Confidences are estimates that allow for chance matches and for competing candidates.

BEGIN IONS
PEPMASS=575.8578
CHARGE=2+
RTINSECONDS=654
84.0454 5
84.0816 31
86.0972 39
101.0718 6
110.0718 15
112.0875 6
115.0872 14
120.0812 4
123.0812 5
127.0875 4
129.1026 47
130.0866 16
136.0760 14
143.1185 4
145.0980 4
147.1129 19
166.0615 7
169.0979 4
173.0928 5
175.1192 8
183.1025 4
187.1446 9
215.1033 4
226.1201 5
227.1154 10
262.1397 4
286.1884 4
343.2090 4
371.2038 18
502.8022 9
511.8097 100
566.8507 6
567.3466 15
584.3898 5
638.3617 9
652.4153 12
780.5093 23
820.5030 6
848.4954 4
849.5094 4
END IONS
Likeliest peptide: [Formyl]-VSRPVAPIRK (80%); or VS[Formyl]RPVAPIRK (10%)
Too few site-determining ions to place the modification firmly.
Protein's organism: Nitrospira moscoviensis
Observed mass: 1149.701 Da
Peak assignments (first sequence): 84.08 is immonium K-NH3; 86.10 is immonium L/I; 112.09 is immonium R-NH3; 129.10 is y1-H2O; 130.09 is y1-NH3; 147.11 is y1; 215.10 is b2; 286.19 is y2-NH3; 343.21 is a3; 371.20 is b3; 502.80 is b9++; 566.85 is parent-H2O++; 567.35 is parent-NH3++; 584.39 is y5; 638.36 is b6; 780.51 is y7; 820.50 is a8; 848.50 is b8

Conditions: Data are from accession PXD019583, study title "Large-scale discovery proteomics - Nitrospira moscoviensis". This one is from Nitrospira moscoviensis. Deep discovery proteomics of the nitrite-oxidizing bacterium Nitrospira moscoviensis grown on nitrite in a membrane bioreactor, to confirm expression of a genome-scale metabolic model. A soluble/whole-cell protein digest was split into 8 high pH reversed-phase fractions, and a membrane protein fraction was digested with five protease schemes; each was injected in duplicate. Sample details: strain: M-1; genome: NZ_CP011801.1; material: cells; medium: NOB mineral salts medium with nitrite; setting: membrane bioreactor, steady state; extract: membrane protein fraction (DDM solubilised). The sample was digested using trypsin. Instrument: Q Exactive.